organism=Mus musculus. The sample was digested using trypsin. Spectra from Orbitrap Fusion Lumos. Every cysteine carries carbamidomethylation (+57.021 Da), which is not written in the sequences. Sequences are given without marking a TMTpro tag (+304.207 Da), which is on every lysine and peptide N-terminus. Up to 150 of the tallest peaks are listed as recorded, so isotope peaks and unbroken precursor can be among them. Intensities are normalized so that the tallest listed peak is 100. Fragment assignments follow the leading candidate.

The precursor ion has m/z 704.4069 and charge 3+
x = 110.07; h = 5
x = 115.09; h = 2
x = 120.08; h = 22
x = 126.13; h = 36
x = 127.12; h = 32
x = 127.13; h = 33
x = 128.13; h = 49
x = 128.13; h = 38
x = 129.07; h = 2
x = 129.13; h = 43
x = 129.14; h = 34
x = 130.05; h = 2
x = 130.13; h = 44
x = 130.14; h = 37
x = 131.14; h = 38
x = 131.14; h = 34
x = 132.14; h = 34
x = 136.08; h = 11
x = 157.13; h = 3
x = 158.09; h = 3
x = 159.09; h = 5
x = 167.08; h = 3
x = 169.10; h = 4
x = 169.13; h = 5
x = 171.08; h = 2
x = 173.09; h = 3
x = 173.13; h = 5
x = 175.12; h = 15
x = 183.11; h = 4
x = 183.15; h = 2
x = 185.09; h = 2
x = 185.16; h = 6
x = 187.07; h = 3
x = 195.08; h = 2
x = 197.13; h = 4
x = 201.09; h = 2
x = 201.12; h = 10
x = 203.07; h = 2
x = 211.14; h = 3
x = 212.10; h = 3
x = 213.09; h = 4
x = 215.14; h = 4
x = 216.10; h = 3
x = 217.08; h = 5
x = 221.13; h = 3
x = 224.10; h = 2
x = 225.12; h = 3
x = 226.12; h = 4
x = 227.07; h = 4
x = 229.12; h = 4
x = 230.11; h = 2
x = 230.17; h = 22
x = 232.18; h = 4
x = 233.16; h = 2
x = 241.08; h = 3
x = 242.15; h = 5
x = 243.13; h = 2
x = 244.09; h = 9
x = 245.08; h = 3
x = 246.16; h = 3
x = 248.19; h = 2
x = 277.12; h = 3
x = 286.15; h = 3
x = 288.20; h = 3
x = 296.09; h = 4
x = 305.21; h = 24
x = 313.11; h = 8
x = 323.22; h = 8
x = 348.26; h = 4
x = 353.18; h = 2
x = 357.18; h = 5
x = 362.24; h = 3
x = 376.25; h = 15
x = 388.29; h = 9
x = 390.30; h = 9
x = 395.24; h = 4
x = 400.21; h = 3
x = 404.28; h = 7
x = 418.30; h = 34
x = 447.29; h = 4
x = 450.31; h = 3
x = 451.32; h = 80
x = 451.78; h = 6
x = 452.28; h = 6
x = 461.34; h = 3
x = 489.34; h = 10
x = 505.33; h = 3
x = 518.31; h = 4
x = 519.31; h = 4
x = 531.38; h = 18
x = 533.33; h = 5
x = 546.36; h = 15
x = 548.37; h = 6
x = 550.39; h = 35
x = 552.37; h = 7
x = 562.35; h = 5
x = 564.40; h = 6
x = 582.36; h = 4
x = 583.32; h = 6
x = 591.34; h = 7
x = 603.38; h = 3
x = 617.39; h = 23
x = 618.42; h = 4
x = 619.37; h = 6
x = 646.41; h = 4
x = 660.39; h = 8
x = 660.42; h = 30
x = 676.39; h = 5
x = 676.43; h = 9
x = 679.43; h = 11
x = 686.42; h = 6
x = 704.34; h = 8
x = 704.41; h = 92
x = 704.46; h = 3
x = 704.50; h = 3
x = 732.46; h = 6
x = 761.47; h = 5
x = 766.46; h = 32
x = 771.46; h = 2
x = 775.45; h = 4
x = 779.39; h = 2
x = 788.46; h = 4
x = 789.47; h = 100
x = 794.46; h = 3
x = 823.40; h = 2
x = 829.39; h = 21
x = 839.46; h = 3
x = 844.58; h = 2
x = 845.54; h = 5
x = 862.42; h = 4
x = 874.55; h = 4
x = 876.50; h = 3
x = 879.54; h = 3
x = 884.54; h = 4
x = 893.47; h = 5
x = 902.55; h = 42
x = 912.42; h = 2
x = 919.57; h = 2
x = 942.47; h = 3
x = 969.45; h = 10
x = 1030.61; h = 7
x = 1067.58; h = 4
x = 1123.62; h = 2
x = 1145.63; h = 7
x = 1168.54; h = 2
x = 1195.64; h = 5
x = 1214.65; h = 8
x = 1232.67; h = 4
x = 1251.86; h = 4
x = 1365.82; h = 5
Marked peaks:
126.13: reporter
127.12: reporter
127.13: reporter
128.13: reporter
128.13: reporter
129.13: reporter
129.14: reporter
130.13: reporter
130.14: reporter
131.14: reporter
131.14: reporter
132.14: reporter
173.13: int SL-CO
183.11: int SL-H2O
201.12: int SL
203.07: int DS
215.14: int LE-CO
216.10: int QD-CO
217.08: int SE
225.12: int LE-H2O
229.12: int EV
242.15: int IQ
243.13: int LE
244.09: int QD
305.21: tag ion
357.18: int IQD
390.30: a1
418.30: b1
451.32: y1
531.38: b2
550.39: y2
660.42: b3
679.43: y3
761.47: a4
766.46: y4
771.46: b4-H2O
789.47: b4
874.55: a5
879.54: y5
884.54: b5-H2O
902.55: b5
1030.61: b6
1145.63: b7
1214.65: b8-H2O
1232.67: b8
Top candidate: ILEEIQDSLSEVK 99%
Modified residues: only the fixed ones; Formula: C81[13C]14H161N17[15N]4O31; Calculated monoisotopic mass: 2110.2018 Da; Precursor error: -1.4 ppm; Backbone bonds with an ion: 12 of 12; Precursor neutral mass: 2110.199 Da; Stretches of unproven order: none
Probable second peptide in the scan: FMMDIAQGMEYLSNR, 3+, precursor 704.01. Ions: y1 175.12, b2 583.32, b4 829.39, y7 912.42, b5 942.47, y8 969.45, y10 1168.54